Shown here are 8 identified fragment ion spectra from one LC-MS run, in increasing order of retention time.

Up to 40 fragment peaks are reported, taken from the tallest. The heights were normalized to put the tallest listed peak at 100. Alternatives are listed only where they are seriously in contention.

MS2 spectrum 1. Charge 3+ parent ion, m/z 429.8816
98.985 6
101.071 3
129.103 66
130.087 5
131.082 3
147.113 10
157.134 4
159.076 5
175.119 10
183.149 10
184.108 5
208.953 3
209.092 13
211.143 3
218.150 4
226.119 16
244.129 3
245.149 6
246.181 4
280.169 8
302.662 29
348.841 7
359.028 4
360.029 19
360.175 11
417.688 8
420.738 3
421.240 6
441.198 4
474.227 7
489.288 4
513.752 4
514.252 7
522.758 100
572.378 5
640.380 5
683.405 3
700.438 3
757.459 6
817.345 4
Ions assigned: 175.119 y1 +R; 489.288 y4 +RGT; 245.149 y4^2+; 302.662 y5^2+ +D; 360.175 y6^2+ +D; 417.688 y7^2+ +D; 474.227 y8^2+ +I; 522.758 y9^2+ +P; 348.841 y9^3+; 244.129 b2 +DK; 817.345 y7-17; 513.752 y9-18^2+; 226.119 b2-18; 131.082 int(GT-28); 159.076 int(GT); 183.149 int(PI-28); 211.143 int(PI); 441.198 int(PIDD)
Match: DKPIDDDRGTR
Est. probability: 0.99
Elemental formula: C51H86N18O21
Matched intensity: 55%
Bonds covered: 7 of 10
Protein's organism: Pseudomonas aeruginosa

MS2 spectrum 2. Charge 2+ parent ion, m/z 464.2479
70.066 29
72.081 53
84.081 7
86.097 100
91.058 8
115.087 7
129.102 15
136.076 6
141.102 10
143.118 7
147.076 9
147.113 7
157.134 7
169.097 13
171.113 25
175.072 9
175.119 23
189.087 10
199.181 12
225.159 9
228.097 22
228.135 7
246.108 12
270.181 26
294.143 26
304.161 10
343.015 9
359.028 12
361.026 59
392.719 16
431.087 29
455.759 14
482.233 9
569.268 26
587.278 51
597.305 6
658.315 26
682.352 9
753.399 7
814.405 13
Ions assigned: 175.119 y1 +R; 304.161 y2 +E; 587.278 y5 +PGE; 294.143 y5^2+; 658.315 y6 +A; 814.405 y8 +GV; 171.113 b2 +IG; 270.181 b3 +V; 569.268 y5-18; 143.118 a2; 141.102 int(AP-28); 169.097 int(AP); 228.135 int(GVA); 70.066 imm. P; 72.081 imm. V; 86.097 imm. L/I
Match: IGVAPGEER
Est. probability: 0.99
Elemental formula: C39H66N12O14
Matched intensity: 59%
Bonds covered: 6 of 8
Protein's organism: Pseudomonas aeruginosa

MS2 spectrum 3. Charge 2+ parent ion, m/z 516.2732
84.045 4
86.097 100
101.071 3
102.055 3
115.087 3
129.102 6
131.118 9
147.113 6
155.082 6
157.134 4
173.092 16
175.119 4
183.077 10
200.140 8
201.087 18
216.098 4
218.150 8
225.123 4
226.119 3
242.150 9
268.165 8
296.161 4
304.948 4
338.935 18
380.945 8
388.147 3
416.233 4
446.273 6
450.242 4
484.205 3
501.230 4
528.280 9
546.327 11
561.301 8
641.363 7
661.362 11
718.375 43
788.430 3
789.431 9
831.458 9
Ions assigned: 147.113 y1 +K; 218.150 y2 +A; 546.327 y5 +TNI; 718.375 y7 +GD; 831.458 y8 +I; 416.233 y8^2+; 201.087 b2 +EA; 129.102 y1-18; 200.140 y2-18; 183.077 b2-18; 296.161 b3-18; 102.055 a1; 173.092 a2; 216.098 int(TN); 242.150 int(AIG); 388.147 int(GDTN); 84.045 imm. E-18; 86.097 imm. L/I
Match: EAIGDTNIAK
Est. probability: 0.99
Elemental formula: C43H74N12O17
Matched intensity: 66%
Bonds covered: 5 of 9
Protein's organism: Pseudomonas aeruginosa

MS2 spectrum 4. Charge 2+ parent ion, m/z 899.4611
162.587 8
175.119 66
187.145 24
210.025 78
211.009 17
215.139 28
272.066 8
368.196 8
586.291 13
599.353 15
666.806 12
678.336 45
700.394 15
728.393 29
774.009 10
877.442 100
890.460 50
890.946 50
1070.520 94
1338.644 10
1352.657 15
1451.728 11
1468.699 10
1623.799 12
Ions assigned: 175.119 y1 +R; 1070.520 y9; 678.336 y11^2+ +RE; 215.139 b2 +TL; 599.353 b5 +VER; 728.393 b6 +E; 1352.657 b11; 1451.728 b12 +V; 1623.799 b14 +TA; 1338.644 y11-17; 586.291 b10-18^2+; 187.145 a2; 700.394 a6; 890.460 precursor-18^2+; 890.946 precursor-17^2+
Match: TLVEREPNYSYVTAR
Est. probability: 0.99
Elemental formula: C79H124N22O26
Matched intensity: 66%
Bonds covered: 7 of 14
Protein's organism: Pseudomonas aeruginosa

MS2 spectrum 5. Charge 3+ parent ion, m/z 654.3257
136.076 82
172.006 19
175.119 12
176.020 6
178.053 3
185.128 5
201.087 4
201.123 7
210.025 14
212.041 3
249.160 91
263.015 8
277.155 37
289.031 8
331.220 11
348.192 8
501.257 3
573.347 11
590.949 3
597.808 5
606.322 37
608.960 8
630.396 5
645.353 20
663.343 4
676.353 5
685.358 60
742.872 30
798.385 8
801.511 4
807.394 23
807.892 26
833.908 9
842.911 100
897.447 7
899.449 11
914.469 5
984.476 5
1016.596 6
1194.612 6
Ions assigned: 175.119 y1 +R; 331.220 y2 +R; 573.347 y4 +IE; 914.469 y7 +PED; 501.257 y8^2+ +S; 606.322 y10^2+ +PL; 685.358 y12^2+ +GT; 742.872 y13^2+ +D; 807.394 y14^2+ +E; 842.911 y15^2+ +A; 899.449 y16^2+ +L; 277.155 b2 +YL; 348.192 b3 +A; 897.447 y7-17; 984.476 y8-17; 1194.612 y10-17; 597.808 y10-17^2+; 676.353 y12-18^2+; 798.385 y14-18^2+; 833.908 y15-18^2+; 249.160 a2; 185.128 int(LA); 201.087 int(AE); 201.123 int(LS); 136.076 imm. Y; 807.892 y14^2+ isotope
Match: YLAEDGTPLSPEDIERR
Est. probability: 0.99
Elemental formula: C84H133N23O31
Matched intensity: 85%
Bonds covered: 11 of 16
Protein's organism: Pseudomonas aeruginosa

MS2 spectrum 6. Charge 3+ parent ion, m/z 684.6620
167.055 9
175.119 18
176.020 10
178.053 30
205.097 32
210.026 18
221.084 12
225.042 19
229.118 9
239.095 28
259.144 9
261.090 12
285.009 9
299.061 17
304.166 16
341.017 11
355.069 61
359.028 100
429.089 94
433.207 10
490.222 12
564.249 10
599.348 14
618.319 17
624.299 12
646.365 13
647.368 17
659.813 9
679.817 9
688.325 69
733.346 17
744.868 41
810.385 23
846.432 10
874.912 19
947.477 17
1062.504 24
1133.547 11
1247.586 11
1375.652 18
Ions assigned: 175.119 y1 +R; 490.222 y4 +AED; 618.319 y5 +K; 733.346 y6 +D; 846.432 y7 +I; 947.477 y8 +T; 1062.504 y9 +D; 1133.547 y10 +A; 1247.586 y11 +N; 624.299 y11^2+; 659.813 y12^2+ +A; 1375.652 y13 +G; 688.325 y13^2+; 744.868 y14^2+ +I; 810.385 y15^2+ +M; 874.912 y16^2+ +E; 205.097 b2 +FG; 304.166 b3 +V; 433.207 b4 +E; 564.249 b5 +M; 679.817 y13-17^2+; 229.118 int(VE); 261.090 int(EM)
Match: FGVEMIGANADTIDKAEDR
Est. probability: 0.99
Elemental formula: C86H138N24O32S
Matched intensity: 48%
Bonds covered: 15 of 18
Protein's organism: Pseudomonas aeruginosa

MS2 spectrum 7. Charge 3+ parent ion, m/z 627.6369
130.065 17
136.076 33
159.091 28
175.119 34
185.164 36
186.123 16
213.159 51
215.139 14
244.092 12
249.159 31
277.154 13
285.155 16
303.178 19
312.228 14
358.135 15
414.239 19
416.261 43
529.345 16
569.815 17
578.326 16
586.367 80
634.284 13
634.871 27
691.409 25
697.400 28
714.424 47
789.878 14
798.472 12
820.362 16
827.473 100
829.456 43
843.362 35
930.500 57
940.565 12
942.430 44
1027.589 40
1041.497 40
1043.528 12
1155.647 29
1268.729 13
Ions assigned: 175.119 y1 +R; 303.178 y2 +Q; 416.261 y3 +L; 529.345 y4 +L; 586.367 y5 +G; 714.424 y6 +Q; 829.456 y7 +D; 930.500 y8 +T; 277.154 b2 +IY; 634.284 b5 +NDQ; 820.362 b6 +W; 697.400 y6-17; 1043.528 y9-18; 249.159 a2; 244.092 int(DQ); 358.135 int(NDQ); 136.076 imm. Y; 159.091 imm. W
Match: IYNDQWMTDQGLLQR
Est. probability: 0.99
Elemental formula: C82H125N23O26S
Matched intensity: 47%
Bonds covered: 11 of 14
Protein's organism: Pseudomonas aeruginosa
Probable co-eluting peptide: VGQTLLLQSLPNLKAER (3+, m/z 627.37): 285.155 b3; 827.473 y7; 1027.589 y9; 1155.647 y10; 1268.729 y11

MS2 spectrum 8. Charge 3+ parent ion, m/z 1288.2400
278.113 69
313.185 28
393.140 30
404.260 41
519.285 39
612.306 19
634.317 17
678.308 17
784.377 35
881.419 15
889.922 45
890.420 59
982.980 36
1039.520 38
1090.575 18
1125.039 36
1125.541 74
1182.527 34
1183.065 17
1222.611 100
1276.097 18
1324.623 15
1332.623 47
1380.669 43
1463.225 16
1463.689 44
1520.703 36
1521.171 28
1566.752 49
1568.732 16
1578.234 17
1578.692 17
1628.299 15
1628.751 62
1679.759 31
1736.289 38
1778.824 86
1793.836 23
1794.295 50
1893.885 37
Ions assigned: 404.260 y3 +KTR; 519.285 y4 +D; 634.317 y5 +D; 1125.541 y9; 1222.611 y10 +P; 1380.669 y12 +GT; 1566.752 y13 +W; 1778.824 y15 +PD; 889.922 y15^2+; 1125.039 y20^2+; 1332.623 y23^2+ +NWD; 278.113 b2 +NY; 393.140 b3 +D; 1794.295 b31^2+; 881.419 y15-17^2+; 1568.732 y27-18^2+; 890.420 y15^2+ isotope
Match: NYDNTTDDFINWDGDIGKPDWGTPSQYIDDKTR
Est. probability: 0.90
Elemental formula: C169H240N44O61
Matched intensity: 56%
Bonds covered: 13 of 32
Protein's organism: Pseudomonas aeruginosa

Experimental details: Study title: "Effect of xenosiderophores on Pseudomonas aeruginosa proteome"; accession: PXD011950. Sample source (organism): Pseudomonas aeruginosa PAO1. The sample: strain: PAO1; material: cell lysate; medium: iron-starvation medium. The proteins underwent trypsin digestion. Recorded on Q Exactive.